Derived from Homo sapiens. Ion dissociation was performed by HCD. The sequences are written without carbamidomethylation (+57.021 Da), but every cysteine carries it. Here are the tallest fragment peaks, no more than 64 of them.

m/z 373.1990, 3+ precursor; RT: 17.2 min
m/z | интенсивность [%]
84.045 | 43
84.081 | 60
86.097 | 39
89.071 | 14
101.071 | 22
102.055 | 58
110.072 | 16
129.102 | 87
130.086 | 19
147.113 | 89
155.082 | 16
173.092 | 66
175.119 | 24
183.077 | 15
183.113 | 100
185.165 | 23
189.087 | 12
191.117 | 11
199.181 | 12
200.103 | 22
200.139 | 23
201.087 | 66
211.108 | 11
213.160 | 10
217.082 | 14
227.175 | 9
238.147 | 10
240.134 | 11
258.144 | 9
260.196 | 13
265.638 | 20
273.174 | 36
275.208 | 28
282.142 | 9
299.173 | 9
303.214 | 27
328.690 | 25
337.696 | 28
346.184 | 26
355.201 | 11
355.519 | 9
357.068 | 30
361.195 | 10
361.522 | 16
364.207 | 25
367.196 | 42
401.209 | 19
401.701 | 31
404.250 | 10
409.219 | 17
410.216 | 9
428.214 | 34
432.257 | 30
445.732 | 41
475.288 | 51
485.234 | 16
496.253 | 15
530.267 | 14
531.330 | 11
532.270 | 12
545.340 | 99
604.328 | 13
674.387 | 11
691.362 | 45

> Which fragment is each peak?
147.113 = y1, 275.208 = y2, 404.250 = y3, 475.288 = y4, 238.147 = y4^2, 604.328 = y5, 691.362 = y6, 346.184 = y6^2, 410.216 = y7^2, 445.732 = y8^2, 299.173 = b3, 129.102 = y1-18, 130.086 = y1-17, 401.209 = y7-18^2, 401.701 = y7-17^2, 211.108 = b2-17, 282.142 = b3-17, 409.219 = b4-18, 496.253 = b5-18, 101.071 = a1, 200.139 = a2, 367.196 = parent-18^3, 84.045 = imm(E-18), 84.081 = imm(K-17), 102.055 = imm(E)

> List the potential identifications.
QVAQSEAEKK
Match probability: 99%
Also possible: none found